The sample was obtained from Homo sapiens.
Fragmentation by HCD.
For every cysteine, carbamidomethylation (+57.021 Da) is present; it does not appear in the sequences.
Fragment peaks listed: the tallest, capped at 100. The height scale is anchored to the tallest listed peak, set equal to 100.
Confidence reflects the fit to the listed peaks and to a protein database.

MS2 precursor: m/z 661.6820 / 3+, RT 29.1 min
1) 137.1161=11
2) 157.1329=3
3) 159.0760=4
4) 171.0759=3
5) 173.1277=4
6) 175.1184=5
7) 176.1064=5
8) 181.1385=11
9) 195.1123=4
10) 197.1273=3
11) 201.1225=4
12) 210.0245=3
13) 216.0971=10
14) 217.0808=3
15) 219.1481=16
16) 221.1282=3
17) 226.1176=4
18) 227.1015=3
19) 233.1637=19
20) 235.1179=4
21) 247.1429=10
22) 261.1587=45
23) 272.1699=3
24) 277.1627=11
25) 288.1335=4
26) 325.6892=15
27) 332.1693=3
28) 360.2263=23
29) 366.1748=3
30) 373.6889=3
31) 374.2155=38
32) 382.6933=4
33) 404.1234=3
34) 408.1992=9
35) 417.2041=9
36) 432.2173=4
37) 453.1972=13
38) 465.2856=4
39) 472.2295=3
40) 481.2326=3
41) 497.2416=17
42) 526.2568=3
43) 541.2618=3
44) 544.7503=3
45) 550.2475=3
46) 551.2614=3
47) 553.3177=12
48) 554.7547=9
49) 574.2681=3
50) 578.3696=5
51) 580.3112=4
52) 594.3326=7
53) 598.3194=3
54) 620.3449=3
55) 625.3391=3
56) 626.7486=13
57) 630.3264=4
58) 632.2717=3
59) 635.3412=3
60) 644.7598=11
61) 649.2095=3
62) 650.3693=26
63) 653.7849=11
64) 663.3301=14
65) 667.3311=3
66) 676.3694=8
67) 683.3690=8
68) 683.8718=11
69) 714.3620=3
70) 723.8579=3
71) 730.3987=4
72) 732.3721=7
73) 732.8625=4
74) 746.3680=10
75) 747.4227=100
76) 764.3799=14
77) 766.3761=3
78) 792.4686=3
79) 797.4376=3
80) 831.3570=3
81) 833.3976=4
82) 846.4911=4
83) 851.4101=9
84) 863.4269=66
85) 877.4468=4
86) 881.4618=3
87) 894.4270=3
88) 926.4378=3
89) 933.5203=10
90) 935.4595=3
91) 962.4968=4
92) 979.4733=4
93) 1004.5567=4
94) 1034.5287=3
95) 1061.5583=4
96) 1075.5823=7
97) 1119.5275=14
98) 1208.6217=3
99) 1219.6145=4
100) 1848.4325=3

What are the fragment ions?
- 747.4227: y6
- 374.2155: y6 2+
- 650.3693: y5
- 325.6892: y5 2+
- 1119.5275: b11-H2O
- 663.3301: b6
- 764.3799: b7
- 453.1972: b4
- 553.3177: y4
- 277.1627: y4 2+
- 746.3680: b7-H2O
- 933.5203: y8
- 851.4101: b8
- 175.1184: y1
- 730.3987: y6-NH3
- 846.4911: y7
- 979.4733: b9
- 1004.5567: y9
- 195.1123: b2
- 833.3976: b8-H2O
- 635.3412: a6
- 550.2475: b5
- 667.3311: internal PEEPLT
- 332.1693: internal PPH
- 598.3194: internal PLTSQA

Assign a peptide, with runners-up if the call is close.
PPEEPLTSQASVPPHQLR
How sure: secure
Close rivals: nothing close

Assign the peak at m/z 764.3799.
Ion: b7. m/z: 764.3799. Corresponds to the first 7 residues (PPEEPLT), charge 1+.

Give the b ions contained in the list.
b2, b4, b5, b6, b7, b8 and b9.

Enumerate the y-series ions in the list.
y1, y4, y5, y6, y7, y8 and y9.